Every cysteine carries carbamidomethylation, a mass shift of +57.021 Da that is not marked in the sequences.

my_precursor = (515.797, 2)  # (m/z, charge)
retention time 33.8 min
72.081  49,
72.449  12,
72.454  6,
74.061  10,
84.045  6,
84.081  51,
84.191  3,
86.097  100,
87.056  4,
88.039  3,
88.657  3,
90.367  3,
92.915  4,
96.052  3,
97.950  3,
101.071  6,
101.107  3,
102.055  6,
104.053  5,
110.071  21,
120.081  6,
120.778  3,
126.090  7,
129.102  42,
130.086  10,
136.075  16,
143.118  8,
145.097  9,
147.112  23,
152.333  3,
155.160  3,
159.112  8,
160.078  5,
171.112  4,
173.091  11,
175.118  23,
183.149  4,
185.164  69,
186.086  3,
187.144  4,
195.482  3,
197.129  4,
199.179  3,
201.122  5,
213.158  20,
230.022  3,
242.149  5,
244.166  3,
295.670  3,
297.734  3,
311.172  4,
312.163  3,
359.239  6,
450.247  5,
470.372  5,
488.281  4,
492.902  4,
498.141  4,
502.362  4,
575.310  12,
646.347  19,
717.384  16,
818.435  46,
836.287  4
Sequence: LVTAASELAR
Reliability: near certain, 99%
Modifications: none; Calculated monoisotopic mass: 1029.5819 Da; Backbone bonds with an ion: 7 of 9; Source protein: Serine/threonine-protein kinase RsbT (rsbT, A0A0K2GEQ4); Measured neutral mass: 1029.579 Da
Annotation: 175.118 y1, 359.239 y3, 488.281 y4, 575.310 y5, 646.347 y6, 717.384 y7, 818.435 y8, 213.158 b2, 450.247 y9-H2O++, 185.164 a2, 145.097 TA-CO internal, 173.091 TA internal, 201.122 VT internal, 72.081 V immonium, 74.061 T immonium, 84.045 E-H2O immonium, 86.097 L/I immonium, 102.055 E immonium

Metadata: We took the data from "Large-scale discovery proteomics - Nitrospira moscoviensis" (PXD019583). Sample source (organism): Nitrospira moscoviensis. Experimental condition: run type: fraction series; strain: M-1; genome: NZ_CP011801.1; material: cells; medium: NOB mineral salts medium with nitrite; setting: membrane bioreactor, steady state; extract: soluble protein fraction, high pH reversed-phase fractionated; fraction: high pH fraction 4. Digestion: trypsin. The mass spectrometer was Q Exactive.